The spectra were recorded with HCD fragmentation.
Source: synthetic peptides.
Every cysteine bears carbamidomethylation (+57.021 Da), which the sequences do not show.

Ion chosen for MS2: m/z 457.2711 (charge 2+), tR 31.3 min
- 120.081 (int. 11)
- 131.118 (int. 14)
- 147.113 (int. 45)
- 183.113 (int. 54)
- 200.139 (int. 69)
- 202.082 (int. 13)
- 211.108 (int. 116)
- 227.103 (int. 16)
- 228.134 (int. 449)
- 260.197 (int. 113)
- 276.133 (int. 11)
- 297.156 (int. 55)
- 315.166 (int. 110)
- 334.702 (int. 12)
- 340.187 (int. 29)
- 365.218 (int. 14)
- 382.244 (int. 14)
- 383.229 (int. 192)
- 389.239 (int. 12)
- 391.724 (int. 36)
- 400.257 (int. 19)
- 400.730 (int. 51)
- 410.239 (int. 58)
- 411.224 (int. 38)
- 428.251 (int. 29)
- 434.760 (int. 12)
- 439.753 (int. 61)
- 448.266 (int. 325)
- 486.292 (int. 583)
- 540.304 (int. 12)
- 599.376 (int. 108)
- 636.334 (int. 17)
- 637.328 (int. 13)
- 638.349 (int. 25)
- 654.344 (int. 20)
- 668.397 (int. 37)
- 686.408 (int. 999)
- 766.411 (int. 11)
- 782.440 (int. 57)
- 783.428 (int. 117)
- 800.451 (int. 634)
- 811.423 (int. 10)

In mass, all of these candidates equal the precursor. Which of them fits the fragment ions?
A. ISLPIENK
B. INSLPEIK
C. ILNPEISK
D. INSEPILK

(B)
b and y ions with a match: 3 for A, 12 for B, 3 for C and 9 for D.

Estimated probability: 99%
Peak identities: 147.113 y(1)+; 200.139 a(2)+; 202.082 internal NS; 211.108 b(2)-NH3+; 227.103 internal PE; 228.134 b(2)+; 260.197 y(2)+; 297.156 b(3)-H2O+; 315.166 b(3)+; 334.702 y(6)-H2O++; 340.187 internal LPE; 389.239 y(3)+; 391.724 y(7)-H2O++; 400.257 a(4)+; 400.730 y(7)++; 410.239 b(4)-H2O+; 411.224 b(4)-NH3+; 428.251 b(4)+; 448.266 parent-H2O++; 486.292 y(4)+; 599.376 y(5)+; 636.334 b(6)-H2O+; 654.344 b(6)+; 668.397 y(6)-H2O+; 686.408 y(6)+; 782.440 y(7)-H2O+; 783.428 y(7)-NH3+; 800.451 y(7)+